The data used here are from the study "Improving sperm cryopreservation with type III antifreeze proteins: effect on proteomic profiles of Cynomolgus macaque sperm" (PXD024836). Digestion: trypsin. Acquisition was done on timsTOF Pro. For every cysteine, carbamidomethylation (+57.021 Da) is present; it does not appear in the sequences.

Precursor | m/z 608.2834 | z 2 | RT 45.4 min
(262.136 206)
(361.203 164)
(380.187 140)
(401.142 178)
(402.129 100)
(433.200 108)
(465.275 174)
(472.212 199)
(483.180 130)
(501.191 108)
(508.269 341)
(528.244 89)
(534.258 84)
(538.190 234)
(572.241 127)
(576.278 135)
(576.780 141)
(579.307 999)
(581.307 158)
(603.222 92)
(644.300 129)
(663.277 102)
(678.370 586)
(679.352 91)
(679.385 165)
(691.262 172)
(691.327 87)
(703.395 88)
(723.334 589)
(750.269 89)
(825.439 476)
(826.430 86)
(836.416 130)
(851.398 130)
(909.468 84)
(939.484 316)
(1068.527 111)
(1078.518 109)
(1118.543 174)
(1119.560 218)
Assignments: 262.136 y2; 361.203 y3; 508.269 y4; 579.307 y5; 678.370 y6; 825.439 y7; 939.484 y8; 1068.527 y9; 538.190 b4; 644.300 b6-CH4SO; 691.262 b6-NH3; 433.200 int. AFVD
Ranked matches:
- M(ox)ENFVAFVDK, 0.99
Formula: C55H82N12O17S; Calculated mass: 1214.5642 Da; Precursor error: -9.8 ppm; Explained intensity: 49%; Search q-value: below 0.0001; Neutral mass: 1214.552 Da; Residues whose order the peaks leave open: D9-K10